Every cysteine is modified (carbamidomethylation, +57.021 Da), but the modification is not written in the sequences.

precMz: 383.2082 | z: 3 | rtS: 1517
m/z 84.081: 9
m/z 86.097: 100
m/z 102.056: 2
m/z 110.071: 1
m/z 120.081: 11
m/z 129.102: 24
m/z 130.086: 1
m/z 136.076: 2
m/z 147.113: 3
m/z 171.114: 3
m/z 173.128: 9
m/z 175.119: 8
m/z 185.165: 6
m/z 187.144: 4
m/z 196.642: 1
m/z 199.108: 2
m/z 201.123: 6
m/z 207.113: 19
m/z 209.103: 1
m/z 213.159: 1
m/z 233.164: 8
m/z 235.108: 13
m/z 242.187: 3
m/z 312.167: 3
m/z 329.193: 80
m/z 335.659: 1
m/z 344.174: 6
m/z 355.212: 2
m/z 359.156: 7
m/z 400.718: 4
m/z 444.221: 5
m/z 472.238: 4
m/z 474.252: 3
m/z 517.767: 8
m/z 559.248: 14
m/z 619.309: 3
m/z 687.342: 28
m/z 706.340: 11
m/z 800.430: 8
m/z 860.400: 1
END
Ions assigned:
ion	m/z
y1 +R	175.119
y3 +PG	329.193
y4 +D	444.221
y5 +D	559.248
y6 +K	687.342
y6^2+	344.174
y7 +I	800.430
y7^2+	400.718
y8^2+ +F	474.252
y9^2+ +S	517.767
b2 +IS	201.123
y3-NH3	312.167
y6-NH3^2+	335.659
a2	173.128
SF-CO internal	207.113
SF internal	235.108
IK internal	242.187
KDD internal	359.156
IKDD internal	472.238
immonium K-NH3	84.081
immonium L/I	86.097
immonium F	120.081
Peptide candidates: {"ISFIKDDPGR": 0.99}
Error: -0.5 ppm | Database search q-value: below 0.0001 | Protein match: Ankyrin repeat protein (SMACR_04900, A0A8S8ZRJ0) | Residues: 473-482 | Measured neutral mass: 1146.603 Da

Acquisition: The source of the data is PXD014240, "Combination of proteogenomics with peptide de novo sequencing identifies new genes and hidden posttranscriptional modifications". The specimen is from Sordaria macrospora. Sample conditions: strain: R19027 (wild type); genotype: wild type; genome: PRJNA391581; material: mycelium; time: 7 days; medium: BMM liquid medium; method: trypsin digestion, pH 8. Peptides were generated by digestion with trypsin.